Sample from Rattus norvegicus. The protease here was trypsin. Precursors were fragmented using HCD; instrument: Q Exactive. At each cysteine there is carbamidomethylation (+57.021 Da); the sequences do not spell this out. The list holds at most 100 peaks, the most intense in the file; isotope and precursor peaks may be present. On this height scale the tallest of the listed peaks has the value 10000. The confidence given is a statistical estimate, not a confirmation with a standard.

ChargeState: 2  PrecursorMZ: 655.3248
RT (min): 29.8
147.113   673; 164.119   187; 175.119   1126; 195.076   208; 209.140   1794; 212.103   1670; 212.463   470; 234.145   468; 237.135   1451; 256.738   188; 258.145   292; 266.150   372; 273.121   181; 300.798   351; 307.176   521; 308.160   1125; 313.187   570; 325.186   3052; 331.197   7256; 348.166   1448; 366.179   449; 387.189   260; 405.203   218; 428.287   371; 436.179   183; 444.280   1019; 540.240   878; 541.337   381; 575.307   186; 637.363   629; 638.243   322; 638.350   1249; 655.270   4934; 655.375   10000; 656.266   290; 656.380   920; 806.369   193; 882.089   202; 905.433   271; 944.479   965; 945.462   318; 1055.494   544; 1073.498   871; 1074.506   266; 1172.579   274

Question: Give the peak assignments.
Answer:
147.11: y1 +K
405.20: y3 +Q(+0.98)E
575.31: y5 +AV
944.48: y9
1073.50: y10 +E
1172.58: y11 +V
237.14: b2 +HV
366.18: b3 +E
806.37: b8
905.43: b9 +V
258.15: y2-18
387.19: y3-18
1055.49: y10-18
348.17: b3-18
209.14: a2
273.12: int. GNT
1074.51: y10 iso1

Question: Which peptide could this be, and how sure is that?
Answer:
1. HVEPGNTAVQ(+0.98)EK, secure, 98%

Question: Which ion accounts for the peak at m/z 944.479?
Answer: The peak at m/z 944.479 is the ion y9, which here means the last 9 residues (PGNTAVQEK), charge 1+.

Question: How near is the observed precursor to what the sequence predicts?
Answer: The theoretical m/z is 655.3228, which gives an error of +3.1 ppm.

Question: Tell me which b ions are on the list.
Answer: b2, b3, b8 and b9.